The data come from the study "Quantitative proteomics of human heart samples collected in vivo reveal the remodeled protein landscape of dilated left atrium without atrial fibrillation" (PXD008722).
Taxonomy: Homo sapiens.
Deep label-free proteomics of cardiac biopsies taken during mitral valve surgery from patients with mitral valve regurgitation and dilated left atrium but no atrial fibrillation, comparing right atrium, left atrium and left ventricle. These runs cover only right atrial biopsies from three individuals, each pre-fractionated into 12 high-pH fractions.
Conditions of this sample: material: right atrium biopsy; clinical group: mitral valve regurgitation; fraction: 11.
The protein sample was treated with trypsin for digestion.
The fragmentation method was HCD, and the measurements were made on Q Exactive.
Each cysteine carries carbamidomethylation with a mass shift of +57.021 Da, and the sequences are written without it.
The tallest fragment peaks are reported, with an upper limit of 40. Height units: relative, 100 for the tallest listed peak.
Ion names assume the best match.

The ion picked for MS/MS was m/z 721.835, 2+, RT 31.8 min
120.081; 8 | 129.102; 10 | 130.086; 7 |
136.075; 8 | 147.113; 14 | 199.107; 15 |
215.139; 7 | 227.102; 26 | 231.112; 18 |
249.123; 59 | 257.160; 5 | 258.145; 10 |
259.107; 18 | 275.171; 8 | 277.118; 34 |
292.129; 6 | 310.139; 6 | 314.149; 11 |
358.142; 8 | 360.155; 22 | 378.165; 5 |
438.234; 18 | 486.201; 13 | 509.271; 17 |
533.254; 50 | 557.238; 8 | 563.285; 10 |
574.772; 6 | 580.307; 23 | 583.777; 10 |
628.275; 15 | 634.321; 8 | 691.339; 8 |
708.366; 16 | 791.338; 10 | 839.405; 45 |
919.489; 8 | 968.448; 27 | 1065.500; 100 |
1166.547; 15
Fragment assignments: 147.113 is y1 +K, 275.171 is y2 +Q, 438.234 is y3 +Y, 509.271 is y4 +A, 580.307 is y5 +A, 708.366 is y6 +Q, 839.405 is y7 +M, 968.448 is y8 +Q(+0.98), 1065.500 is y9 +P, 533.254 is y9^2, 1166.547 is y10 +T, 583.777 is y10^2, 277.118 is b2 +EF, 378.165 is b3 +T, 129.102 is y1-H2O, 130.086 is y1-NH3, 257.160 is y2-H2O, 258.145 is y2-NH3, 563.285 is y5-NH3, 691.339 is y6-NH3, 574.772 is y10-H2O^2, 259.107 is b2-H2O, 360.155 is b3-H2O, 249.123 is a2, 199.107 is int(TP), 227.102 is int(PQ(+0.98)), 292.129 is int(YQ), 358.142 is int(PQ(+0.98)M), 486.201 is int(PQ(+0.98)MQ), 557.238 is int(PQ(+0.98)MQA), 628.275 is int(PQ(+0.98)MQAA), 120.081 is immonium F, 136.075 is immonium Y
Potential peptides:
* EFTPQ(+0.98)MQAAYQK (prob. 0.99)
Explained intensity: 91%
From protein: Hemoglobin subunit delta (HBD, P02042)
Organism: Homo sapiens
Order not shown by the fragments: E1-F2